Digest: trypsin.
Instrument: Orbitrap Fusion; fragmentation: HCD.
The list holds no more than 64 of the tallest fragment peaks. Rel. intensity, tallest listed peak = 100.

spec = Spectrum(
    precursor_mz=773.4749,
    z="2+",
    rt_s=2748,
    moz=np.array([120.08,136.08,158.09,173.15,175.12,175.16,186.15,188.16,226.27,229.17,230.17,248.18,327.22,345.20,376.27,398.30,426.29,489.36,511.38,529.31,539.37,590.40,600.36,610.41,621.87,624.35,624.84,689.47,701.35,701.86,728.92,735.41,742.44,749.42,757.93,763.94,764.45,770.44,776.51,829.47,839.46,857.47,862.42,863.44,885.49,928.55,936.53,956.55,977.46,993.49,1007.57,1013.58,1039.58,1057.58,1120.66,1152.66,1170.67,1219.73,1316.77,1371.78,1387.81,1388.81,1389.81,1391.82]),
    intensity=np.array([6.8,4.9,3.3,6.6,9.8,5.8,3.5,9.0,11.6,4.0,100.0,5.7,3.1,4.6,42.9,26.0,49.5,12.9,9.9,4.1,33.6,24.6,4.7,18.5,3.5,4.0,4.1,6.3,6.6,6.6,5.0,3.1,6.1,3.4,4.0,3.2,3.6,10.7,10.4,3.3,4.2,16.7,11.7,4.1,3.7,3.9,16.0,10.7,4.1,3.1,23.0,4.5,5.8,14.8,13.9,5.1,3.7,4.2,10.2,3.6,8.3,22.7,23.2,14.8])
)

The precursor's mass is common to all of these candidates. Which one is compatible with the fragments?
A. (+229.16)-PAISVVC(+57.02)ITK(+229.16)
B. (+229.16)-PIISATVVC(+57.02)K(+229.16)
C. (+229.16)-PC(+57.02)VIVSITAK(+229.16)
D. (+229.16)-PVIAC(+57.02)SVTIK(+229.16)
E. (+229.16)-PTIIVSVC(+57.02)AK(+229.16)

Result: D, (+229.16)-PVIAC(+57.02)SVTIK(+229.16). b and y ions matched in the spectrum: 6 for A, 4 for B, 4 for C, 18 for D and 4 for E.

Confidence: 99%
Fragment matches:
| m/z | ion |
|---|---|
| 230.17 | cleaved tag |
| 327.22 | b1 |
| 376.27 | y1 |
| 398.30 | a2 |
| 426.29 | b2 |
| 489.36 | y2 |
| 511.38 | a3 |
| 539.37 | b3 |
| 590.40 | y3 |
| 610.41 | b4 |
| 689.47 | y4 |
| 742.44 | a5 |
| 770.44 | b5 |
| 776.51 | y5 |
| 829.47 | a6 |
| 839.46 | b6-H2O |
| 857.47 | b6 |
| 936.53 | y6 |
| 956.55 | b7 |
| 1007.57 | y7 |
| 1039.58 | b8-H2O |
| 1057.58 | b8 |
| 1120.66 | y8 |
| 1152.66 | b9-H2O |
| 1170.67 | b9 |
| 1219.73 | y9 |